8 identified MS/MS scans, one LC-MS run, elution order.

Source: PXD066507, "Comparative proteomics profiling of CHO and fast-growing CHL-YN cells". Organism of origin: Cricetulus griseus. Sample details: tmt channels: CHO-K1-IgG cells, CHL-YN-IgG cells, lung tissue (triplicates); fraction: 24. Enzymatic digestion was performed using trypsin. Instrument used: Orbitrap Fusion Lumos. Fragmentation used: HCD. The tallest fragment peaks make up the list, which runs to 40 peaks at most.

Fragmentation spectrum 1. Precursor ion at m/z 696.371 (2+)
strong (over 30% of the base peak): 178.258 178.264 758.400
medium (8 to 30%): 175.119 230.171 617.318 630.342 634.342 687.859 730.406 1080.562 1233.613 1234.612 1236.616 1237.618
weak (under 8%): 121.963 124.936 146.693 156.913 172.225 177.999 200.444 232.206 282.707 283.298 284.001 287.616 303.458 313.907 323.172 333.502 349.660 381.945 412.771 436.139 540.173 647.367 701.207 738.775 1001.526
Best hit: [TMT6plex]-GTGGQQPPQHR
ID confidence: 90%
Elemental formula: C55[13C]4H95N20[15N]O18
Neutral mass: 1390.727 Da
Ions assigned:
* 175.12 = y1+
* 634.34 = y5+
* 630.34 = b5+
* 758.40 = b6+
* 1080.56 = b9+
* 617.32 = y5-NH3+
* 730.41 = a6+
* 687.86 = p-NH3++
* 323.17 = QPP internal
* 230.17 = cleaved tag

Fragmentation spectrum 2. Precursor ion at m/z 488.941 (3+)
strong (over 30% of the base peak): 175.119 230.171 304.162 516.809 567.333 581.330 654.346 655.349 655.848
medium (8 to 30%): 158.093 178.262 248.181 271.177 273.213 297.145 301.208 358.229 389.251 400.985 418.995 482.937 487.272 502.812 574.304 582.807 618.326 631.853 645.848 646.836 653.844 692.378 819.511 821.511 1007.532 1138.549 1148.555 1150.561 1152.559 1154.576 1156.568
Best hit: [TMT6plex]-AGESTK[TMT6plex]EER
ID confidence: 99%
Elemental formula: C55[13C]8H107N15[15N]2O22
Neutral mass: 1463.801 Da
Ions assigned:
* 175.12 = y1+
* 304.16 = y2+
* 582.81 = y8++
* 301.21 = b1+
* 358.23 = b2+
* 487.27 = b3+
* 574.30 = b4+
* 516.81 = b6++
* 581.33 = b7++
* 645.85 = b8++
* 158.09 = y1-NH3+
* 273.21 = a1+
* 482.94 = p-H2O+++
* 230.17 = cleaved tag

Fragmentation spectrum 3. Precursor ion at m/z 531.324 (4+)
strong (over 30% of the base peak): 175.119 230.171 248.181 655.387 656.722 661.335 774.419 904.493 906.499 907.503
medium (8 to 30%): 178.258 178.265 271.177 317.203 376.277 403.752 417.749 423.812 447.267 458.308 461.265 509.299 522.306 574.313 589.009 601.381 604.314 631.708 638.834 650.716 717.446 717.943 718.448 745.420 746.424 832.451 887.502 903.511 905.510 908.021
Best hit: [TMT6plex]-K[TMT6plex]C[Carbamidomethyl]SSPEEIK[TMT6plex]K[TMT6plex]
ID confidence: 99%
Elemental formula: C82[13C]16H168N18[15N]4O26S
Neutral mass: 2121.267 Da
Ions assigned:
* 376.28 = y1+
* 423.81 = y3++
* 601.38 = y6++
* 417.75 = b3++
* 461.27 = b4++
* 574.31 = b6++
* 638.83 = b7++
* 903.51 = b4-H2O+
* 904.49 = b4-NH3+
* 230.17 = cleaved tag

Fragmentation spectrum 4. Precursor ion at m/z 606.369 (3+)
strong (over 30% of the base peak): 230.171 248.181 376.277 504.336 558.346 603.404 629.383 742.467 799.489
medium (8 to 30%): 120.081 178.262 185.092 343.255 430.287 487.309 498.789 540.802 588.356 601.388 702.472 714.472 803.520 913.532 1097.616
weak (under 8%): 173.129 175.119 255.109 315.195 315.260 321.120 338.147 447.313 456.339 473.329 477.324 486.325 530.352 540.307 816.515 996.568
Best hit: [TMT6plex]-LSQALGNTTVVQK[TMT6plex]
ID confidence: 99%
Elemental formula: C74[13C]8H143N19[15N]2O24
Neutral mass: 1816.085 Da
Ions assigned:
* 376.28 = y1+
* 504.34 = y2+
* 603.40 = y3+
* 702.47 = y4+
* 803.52 = y5+
* 343.26 = b1+
* 430.29 = b2+
* 558.35 = b3+
* 629.38 = b4+
* 742.47 = b5+
* 799.49 = b6+
* 913.53 = b7+
* 486.33 = y2-H2O+
* 487.31 = y2-NH3+
* 996.57 = b8-H2O+
* 1097.62 = b9-H2O+
* 315.26 = a1+
* 530.35 = a3+
* 601.39 = a4+
* 714.47 = a5+
* 230.17 = cleaved tag

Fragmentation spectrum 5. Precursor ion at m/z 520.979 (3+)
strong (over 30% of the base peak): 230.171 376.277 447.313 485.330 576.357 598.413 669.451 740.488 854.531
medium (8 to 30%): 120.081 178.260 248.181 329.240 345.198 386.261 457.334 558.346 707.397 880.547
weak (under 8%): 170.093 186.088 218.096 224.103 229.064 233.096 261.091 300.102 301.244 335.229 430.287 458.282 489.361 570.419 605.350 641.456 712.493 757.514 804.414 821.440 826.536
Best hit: [TMT6plex]-VGVLAANMEAK[TMT6plex]
ID confidence: 99%
Elemental formula: C63[13C]8H123N15[15N]2O19S
Neutral mass: 1559.915 Da
Ions assigned:
* 376.28 = y1+
* 447.31 = y2+
* 576.36 = y3+
* 707.40 = y4+
* 821.44 = y5+
* 329.24 = b1+
* 386.26 = b2+
* 485.33 = b3+
* 598.41 = b4+
* 669.45 = b5+
* 740.49 = b6+
* 854.53 = b7+
* 430.29 = y2-NH3+
* 558.35 = y3-H2O+
* 345.20 = y4-H2O++
* 804.41 = y5-NH3+
* 301.24 = a1+
* 457.33 = a3+
* 570.42 = a4+
* 641.46 = a5+
* 712.49 = a6+
* 826.54 = a7+
* 186.09 = AN internal
* 233.10 = ME-CO internal
* 261.09 = ME internal
* 230.17 = cleaved tag

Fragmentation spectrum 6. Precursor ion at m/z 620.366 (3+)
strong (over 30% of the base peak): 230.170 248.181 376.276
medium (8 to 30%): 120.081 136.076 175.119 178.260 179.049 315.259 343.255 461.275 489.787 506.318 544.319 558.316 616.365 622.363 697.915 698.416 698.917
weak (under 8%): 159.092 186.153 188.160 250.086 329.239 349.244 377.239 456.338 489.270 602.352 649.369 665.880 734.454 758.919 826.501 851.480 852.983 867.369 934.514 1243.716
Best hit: [TMT6plex]-IWSPLVSEEGK[TMT6plex]R
ID confidence: 99%
Elemental formula: C79[13C]8H141N19[15N]2O23
Neutral mass: 1858.076 Da
Ions assigned:
* 175.12 = y1+
* 934.51 = y6+
* 1243.72 = y9+
* 622.36 = y9++
* 665.88 = y10++
* 758.92 = y11++
* 343.26 = b1+
* 616.37 = b3+
* 826.50 = b5+
* 315.26 = a1+
* 159.09 = immonium W
* 230.17 = cleaved tag

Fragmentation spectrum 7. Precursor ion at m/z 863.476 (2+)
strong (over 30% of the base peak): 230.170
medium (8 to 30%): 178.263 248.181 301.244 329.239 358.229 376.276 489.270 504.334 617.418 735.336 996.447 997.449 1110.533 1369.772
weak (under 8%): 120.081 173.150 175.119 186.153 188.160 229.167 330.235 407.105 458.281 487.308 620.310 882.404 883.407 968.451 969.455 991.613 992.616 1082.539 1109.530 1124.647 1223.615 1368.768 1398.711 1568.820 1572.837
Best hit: [TMT6plex]-VC[Carbamidomethyl]MDFNIIQK[TMT6plex]
ID confidence: 99%
Elemental formula: C71[13C]8H130N16[15N]2O20S2
Neutral mass: 1724.937 Da
Ions assigned:
* 376.28 = y1+
* 504.33 = y2+
* 617.42 = y3+
* 991.61 = y6+
* 329.24 = b1+
* 489.27 = b2+
* 620.31 = b3+
* 735.34 = b4+
* 882.40 = b5+
* 996.45 = b6+
* 1109.53 = b7+
* 487.31 = y2-NH3+
* 301.24 = a1+
* 968.45 = a6+
* 407.11 = C[Carbamidomethyl]MD internal
* 120.08 = immonium F
* 230.17 = cleaved tag
* 992.62 = y6+ M+1

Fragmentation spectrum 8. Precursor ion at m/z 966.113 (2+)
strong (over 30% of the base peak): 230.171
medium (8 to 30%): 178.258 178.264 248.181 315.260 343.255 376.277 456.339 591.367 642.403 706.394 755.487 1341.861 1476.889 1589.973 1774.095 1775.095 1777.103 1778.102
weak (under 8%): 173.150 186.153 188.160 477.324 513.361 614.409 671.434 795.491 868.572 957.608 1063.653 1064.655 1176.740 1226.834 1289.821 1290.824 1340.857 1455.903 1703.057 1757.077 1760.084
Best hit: [TMT6plex]-LLGELLK[TMT6plex]DNTK[TMT6plex]
ID confidence: 99%
Elemental formula: C79[13C]12H158N17[15N]3O24
Neutral mass: 1930.211 Da
Ions assigned:
* 376.28 = y1+
* 477.32 = y2+
* 591.37 = y3+
* 706.39 = y4+
* 1063.65 = y5+
* 1176.74 = y6+
* 1289.82 = y7+
* 343.26 = b1+
* 456.34 = b2+
* 513.36 = b3+
* 642.40 = b4+
* 755.49 = b5+
* 868.57 = b6+
* 1340.86 = b8+
* 315.26 = a1+
* 614.41 = a4+
* 957.61 = p-NH3++
* 230.17 = cleaved tag
* 1064.66 = y5+ M+1
* 1290.82 = y7+ M+1